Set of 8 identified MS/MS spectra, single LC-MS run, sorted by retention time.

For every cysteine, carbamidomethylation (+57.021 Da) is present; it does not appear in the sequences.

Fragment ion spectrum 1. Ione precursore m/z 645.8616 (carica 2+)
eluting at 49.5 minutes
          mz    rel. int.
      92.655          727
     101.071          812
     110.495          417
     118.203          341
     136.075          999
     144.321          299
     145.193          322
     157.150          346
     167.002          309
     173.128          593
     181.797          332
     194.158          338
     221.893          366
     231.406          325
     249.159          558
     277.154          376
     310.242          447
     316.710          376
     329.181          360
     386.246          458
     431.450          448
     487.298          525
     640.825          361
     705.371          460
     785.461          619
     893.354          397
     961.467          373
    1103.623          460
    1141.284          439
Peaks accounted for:
101.071,imm(Q)
136.075,imm(Y)
249.159,a2
277.154,b2
487.298,y4
785.461,y7
Best match: YLTQQAVALQR
Probability: 90%

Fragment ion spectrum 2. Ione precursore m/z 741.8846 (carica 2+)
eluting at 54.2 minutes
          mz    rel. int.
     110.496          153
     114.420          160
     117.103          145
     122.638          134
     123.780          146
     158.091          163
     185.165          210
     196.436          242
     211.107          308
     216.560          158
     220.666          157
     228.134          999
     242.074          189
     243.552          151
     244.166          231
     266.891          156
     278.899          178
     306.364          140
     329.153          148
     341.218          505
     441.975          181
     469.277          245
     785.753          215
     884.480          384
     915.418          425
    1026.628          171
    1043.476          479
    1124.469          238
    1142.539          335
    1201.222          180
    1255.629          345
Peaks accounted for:
211.107,b2-17
228.134,b2
244.166,y2
341.218,b3
469.277,y5
915.418,y9
1043.476,y10
1142.539,y11
1255.629,y12
Best match: VQLVQDEAMGPAPK
Probability: 90%

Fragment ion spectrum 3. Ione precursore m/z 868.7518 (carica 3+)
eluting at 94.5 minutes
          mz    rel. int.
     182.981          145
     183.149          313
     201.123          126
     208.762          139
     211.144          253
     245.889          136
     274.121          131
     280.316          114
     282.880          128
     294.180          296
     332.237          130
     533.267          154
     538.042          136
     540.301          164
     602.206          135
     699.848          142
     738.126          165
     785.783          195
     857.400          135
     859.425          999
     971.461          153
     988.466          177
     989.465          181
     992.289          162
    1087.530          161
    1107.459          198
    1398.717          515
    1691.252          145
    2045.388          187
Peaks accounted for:
533.267,y5
540.301,PITVE internal
859.425,y8
988.466,y9
989.465,y9 13C
1087.530,y10
1107.459,b11
1398.717,y13
Best match: SDSDFSPASNVVPITVEPTQNSANK
Probability: 90%

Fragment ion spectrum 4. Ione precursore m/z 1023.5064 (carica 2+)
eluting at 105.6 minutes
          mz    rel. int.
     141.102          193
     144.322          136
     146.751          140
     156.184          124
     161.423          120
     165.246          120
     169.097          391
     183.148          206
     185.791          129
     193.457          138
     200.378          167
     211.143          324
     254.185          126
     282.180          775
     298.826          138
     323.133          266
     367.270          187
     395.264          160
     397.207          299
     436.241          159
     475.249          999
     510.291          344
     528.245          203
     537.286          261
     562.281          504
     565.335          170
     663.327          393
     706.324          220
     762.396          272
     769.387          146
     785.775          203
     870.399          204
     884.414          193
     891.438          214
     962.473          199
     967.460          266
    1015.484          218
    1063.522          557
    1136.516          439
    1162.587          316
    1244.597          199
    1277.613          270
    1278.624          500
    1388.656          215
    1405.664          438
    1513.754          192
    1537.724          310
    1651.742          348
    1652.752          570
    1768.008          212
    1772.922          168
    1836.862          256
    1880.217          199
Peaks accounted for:
141.102,PA-28 internal
169.097,PA internal
183.148,a2
211.143,b2
254.185,a3
282.180,b3
367.270,a4
395.264,b4
397.207,PAID internal
475.249,y5
510.291,b5
528.245,PAIDM internal
562.281,y6
663.327,y7
762.396,y8
769.387,b7
884.414,b8
891.438,y9
962.473,y10
1063.522,y11
1162.587,y12
1277.613,y13
1388.656,y14-17
1405.664,y14
1651.742,y16
1652.752,y16 13C
Best match: IPAIDMQDVTAEVTSPSGSK
Probability: 99%

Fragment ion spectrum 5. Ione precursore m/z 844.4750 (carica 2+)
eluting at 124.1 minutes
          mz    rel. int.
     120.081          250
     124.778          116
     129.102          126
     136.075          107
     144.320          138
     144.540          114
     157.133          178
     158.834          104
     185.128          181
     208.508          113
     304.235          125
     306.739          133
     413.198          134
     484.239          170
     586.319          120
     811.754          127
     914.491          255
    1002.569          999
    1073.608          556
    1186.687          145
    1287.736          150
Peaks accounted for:
120.081,imm(F)
157.133,a2
185.128,b2
484.239,b5-18
1002.569,y9
1073.608,y10
1186.687,y11
1287.736,y12
Best match: ALESTIAPIVVFASNR
Probability: 90%

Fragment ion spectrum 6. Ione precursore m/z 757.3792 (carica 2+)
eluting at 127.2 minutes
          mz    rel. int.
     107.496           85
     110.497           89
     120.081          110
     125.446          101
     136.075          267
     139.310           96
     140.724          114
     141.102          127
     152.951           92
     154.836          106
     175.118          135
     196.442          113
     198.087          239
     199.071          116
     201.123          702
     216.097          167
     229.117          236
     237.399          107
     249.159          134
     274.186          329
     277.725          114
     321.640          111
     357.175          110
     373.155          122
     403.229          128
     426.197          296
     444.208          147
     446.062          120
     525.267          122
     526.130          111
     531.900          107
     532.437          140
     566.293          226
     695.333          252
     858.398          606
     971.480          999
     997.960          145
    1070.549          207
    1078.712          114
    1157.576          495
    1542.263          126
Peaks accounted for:
136.075,imm(Y)
175.118,y1
198.087,QS-18 internal
201.123,a2
216.097,QS internal
229.117,b2
274.186,y2
357.175,b3
403.229,y3
426.197,b4-18
444.208,b4
525.267,b5-18
566.293,y4
695.333,y5
858.398,y6
971.480,y7
1070.549,y8
1157.576,y9
Best match: DLQSVLYEYEVR
Probability: 99%

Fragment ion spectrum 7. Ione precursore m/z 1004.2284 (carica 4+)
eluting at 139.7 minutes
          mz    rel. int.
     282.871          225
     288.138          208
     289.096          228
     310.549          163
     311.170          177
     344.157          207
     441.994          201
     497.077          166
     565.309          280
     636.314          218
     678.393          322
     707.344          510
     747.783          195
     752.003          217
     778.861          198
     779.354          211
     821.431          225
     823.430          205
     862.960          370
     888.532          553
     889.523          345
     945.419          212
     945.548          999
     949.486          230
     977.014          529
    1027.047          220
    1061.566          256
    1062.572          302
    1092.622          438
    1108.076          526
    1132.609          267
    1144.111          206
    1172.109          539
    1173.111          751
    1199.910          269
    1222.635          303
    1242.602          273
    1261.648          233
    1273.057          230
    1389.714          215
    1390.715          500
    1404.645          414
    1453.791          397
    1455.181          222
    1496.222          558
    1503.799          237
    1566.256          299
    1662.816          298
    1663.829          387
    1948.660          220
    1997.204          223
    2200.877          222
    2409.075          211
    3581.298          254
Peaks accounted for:
565.309,y4
678.393,y5
862.960,y14^2
888.532,y7
945.548,y8
977.014,y16^2
1092.622,y9
1108.076,y18^2
1172.109,y20^2
1222.635,y21^2
1453.791,y12
1496.222,y26^2
Best match: LCQQQDLHSDTDETGAYVIDRDPTYFGPILNYLR
Probability: 90%

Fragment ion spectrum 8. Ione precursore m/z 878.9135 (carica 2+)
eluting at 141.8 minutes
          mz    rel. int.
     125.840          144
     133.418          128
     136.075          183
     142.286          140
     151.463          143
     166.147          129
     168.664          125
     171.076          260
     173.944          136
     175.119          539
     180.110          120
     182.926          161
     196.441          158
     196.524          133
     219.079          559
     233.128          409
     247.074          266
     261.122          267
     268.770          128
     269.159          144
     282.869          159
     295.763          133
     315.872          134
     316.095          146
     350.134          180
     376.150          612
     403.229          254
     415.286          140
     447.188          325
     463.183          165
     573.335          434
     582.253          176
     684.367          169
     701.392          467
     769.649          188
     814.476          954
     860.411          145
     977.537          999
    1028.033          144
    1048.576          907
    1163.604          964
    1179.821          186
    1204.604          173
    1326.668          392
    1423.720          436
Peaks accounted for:
136.075,imm(Y)
175.119,y1
219.079,a2
233.128,PY-28 internal
247.074,b2
261.122,PY internal
316.095,b3-18
350.134,YDA internal
376.150,PYD internal
403.229,y3
447.188,PYDA internal
463.183,SPYD internal
573.335,y5
684.367,y6-17
701.392,y6
814.476,y7
977.537,y8
1048.576,y9
1163.604,y10
1326.668,y11
1423.720,y12
Best match: DMSPYDAYLQGLIDR
Probability: 99%

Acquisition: The sample comes from Sparus aurata. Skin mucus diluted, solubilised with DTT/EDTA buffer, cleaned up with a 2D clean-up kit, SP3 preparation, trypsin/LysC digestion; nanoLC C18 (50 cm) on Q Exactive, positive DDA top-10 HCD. Sample conditions: material: skin mucus; treatment: hypoxia. Protease used: trypsin. Spectrometer: Q Exactive.